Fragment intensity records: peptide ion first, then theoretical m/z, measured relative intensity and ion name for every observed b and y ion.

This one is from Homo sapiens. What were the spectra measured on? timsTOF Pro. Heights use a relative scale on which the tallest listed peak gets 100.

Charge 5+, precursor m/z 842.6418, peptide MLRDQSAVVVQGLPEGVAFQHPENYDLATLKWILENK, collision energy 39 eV
390.198 : 29 y3
451.232 : 100 b8^2
500.766 : 76 b9^2
503.282 : 50 y4
550.300 : 76 b10^2
616.366 : 48 y5
642.840 : 85 b12^2
664.900 : 16 y11^2
802.388 : 43 b7
802.446 : 86 y6
901.456 : 45 b8
930.541 : 57 y7
974.015 : 64 y16^2
999.527 : 55 b19^2
1000.524 : 25 b9
1042.544 : 32 y17^2
1099.593 : 41 b10
1406.719 : 41 y24^2

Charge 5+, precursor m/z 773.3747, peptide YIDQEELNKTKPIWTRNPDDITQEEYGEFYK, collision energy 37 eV
310.176 : 66 y2
392.182 : 66 b3
403.690 : 65 y6^2
457.245 : 49 y3
520.240 : 35 b4
586.287 : 29 y4
596.761 : 39 y9^2
643.309 : 75 y5
647.285 : 63 y10^2
649.283 : 36 b5
681.849 : 34 b11^2
730.375 : 50 b12^2
778.325 : 31 b6
806.372 : 100 y6
879.957 : 37 b14^2
935.415 : 72 y7
1005.452 : 36 b8
1064.457 : 71 y8
1065.553 : 36 b17^2
1133.547 : 22 b9
1146.016 : 53 y18^2
1192.516 : 34 y9
1202.558 : 61 y19^2
1229.106 : 54 b20^2
1251.085 : 21 y20^2
1285.648 : 26 b21^2
1293.563 : 34 y10
1362.690 : 29 b11

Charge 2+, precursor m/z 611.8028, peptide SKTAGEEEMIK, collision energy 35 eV
391.237 : 33 y3
445.241 : 86 b5
520.280 : 60 y4
649.323 : 61 y5
778.365 : 56 y6
835.387 : 50 y7
906.424 : 88 y8
963.409 : 42 b9
1007.471 : 100 y9
1076.493 : 48 b10

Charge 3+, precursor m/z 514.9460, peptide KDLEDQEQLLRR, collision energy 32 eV
357.213 : 74 b3
471.778 : 76 y7^2
529.291 : 100 y8^2
593.812 : 82 y9^2
650.354 : 52 y10^2
707.868 : 59 y11^2
814.489 : 26 y6
1057.575 : 57 y8
1186.617 : 57 y9